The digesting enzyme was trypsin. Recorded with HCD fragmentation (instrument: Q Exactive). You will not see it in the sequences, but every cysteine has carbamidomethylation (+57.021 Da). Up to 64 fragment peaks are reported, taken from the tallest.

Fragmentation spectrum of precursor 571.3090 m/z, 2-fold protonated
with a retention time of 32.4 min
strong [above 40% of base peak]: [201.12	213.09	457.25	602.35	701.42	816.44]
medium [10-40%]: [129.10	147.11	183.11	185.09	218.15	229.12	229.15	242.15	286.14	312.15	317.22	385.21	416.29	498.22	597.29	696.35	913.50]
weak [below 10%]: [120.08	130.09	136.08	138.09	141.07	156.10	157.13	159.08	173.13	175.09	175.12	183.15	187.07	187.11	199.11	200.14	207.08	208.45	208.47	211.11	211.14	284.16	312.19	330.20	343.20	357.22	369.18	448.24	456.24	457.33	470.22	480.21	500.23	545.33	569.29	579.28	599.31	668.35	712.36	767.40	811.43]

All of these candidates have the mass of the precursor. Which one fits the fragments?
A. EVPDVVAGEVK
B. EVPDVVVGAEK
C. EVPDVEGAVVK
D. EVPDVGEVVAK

Choose D, EVPDVGEVVAK.

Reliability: firm
Assignments: 129.10 y1-H2O, 130.09 y1-NH3, 147.11 y1, 159.08 int GE-CO, 185.09 int PD-CO, 187.07 int GE, 200.14 y2-H2O, 201.12 a2, 211.11 b2-H2O, 213.09 int PD, 218.15 y2, 229.12 b2, 286.14 int VGE, 312.15 int VPD, 317.22 y3, 369.18 int PDVG, 385.21 int VGEV, 416.29 y4, 448.24 y9-H2O^2+, 457.25 y9^2+, 498.22 int PDVGE, 545.33 y5, 569.29 a6, 579.28 b6-H2O, 597.29 b6, 602.35 y6, 701.42 y7, 816.44 y8, 913.50 y9